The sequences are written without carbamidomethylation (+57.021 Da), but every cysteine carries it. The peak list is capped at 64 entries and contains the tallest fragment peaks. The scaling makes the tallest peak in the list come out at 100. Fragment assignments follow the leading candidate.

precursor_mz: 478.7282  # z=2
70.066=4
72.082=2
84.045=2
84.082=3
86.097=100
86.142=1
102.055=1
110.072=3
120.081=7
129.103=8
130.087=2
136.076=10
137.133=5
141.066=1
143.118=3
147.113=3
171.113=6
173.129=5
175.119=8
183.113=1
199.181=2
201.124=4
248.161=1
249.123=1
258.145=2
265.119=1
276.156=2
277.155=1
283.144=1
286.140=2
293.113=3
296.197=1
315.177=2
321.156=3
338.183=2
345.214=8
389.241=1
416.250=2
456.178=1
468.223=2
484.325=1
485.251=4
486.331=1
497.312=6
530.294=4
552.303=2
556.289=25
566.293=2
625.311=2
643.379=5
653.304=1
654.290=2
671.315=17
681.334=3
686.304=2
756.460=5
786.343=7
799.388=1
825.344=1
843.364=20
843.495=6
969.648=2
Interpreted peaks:
- y1 +R, 175.119
- y2 +Y, 338.183
- y3 +F, 485.251
- y4 +A, 556.289
- y5 +N[+0.9840], 671.315
- y6 +D, 786.343
- y7 +G, 843.364
- b2 +IG, 171.113
- b3 +D, 286.140
- y2-NH3, 321.156
- y3-NH3, 468.223
- y5-NH3, 654.290
- a2, 143.118
- a3, 258.145
- immonium L/I, 86.097
- immonium F, 120.081
- immonium Y, 136.076
Plausible peptides:
#1 IGDN[+0.9840]AFYR - very strong
PTMs: deamidation on N4
Calculated monoisotopic mass: 955.4399 Da
Bond coverage: 7 of 7
Precursor neutral mass: 955.442 Da
Residues the ladder does not order: none

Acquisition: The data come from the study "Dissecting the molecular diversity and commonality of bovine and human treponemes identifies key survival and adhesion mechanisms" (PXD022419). Sample conditions: organism: Treponema phagedenis; material: cell pellet. The sample was digested using trypsin. Which instrument? Q Exactive.